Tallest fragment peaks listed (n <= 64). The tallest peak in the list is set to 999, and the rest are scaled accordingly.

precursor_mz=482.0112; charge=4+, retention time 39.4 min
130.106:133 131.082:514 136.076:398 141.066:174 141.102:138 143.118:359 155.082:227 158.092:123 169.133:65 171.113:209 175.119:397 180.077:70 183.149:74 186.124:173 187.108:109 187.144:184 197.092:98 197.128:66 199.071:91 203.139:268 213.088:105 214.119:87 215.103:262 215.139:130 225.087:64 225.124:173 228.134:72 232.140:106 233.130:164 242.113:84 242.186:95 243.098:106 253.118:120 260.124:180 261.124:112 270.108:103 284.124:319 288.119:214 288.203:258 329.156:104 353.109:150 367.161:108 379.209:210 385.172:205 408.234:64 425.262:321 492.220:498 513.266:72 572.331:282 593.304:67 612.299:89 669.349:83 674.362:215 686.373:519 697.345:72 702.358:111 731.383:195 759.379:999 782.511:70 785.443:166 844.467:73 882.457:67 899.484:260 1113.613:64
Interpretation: [Carbamidomethyl]-TELKPGETLNVNFHLR - 0.70
Explained peaks: 686.37 y5; 131.08 a1; 175.12 y1; 425.26 y3; 284.12 PGE internal; 572.33 y4; 899.48 y7; 288.20 y2; 288.12 b2; 385.17 PGET internal; 260.12 a2; 785.44 y6; 158.09 y1-NH3; 270.11 b2-H2O; 612.30 PGETLN internal; 669.35 y5-NH3; 882.46 y7-NH3; 408.23 y3-NH3; 1113.61 y9

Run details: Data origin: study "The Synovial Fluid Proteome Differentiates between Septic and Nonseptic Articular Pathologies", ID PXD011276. Source species: Equus caballus. The study profiles the equine synovial fluid proteome to find protein markers that separate septic from non-septic joint disease, and osteoarthritis from osteochondrosis. Synovial fluid from clinically diagnosed horses and from healthy abattoir joints was compared by label-free quantitative proteomics. The runs here cover the healthy, osteoarthritis and osteochondrosis groups. Conditions of this sample: material: synovial fluid; health: osteoarthritis; extract: ProteoMiner low-abundance protein enrichment, on-bead tryptic digest. The proteins underwent trypsin digestion. Spectra were acquired on Q Exactive.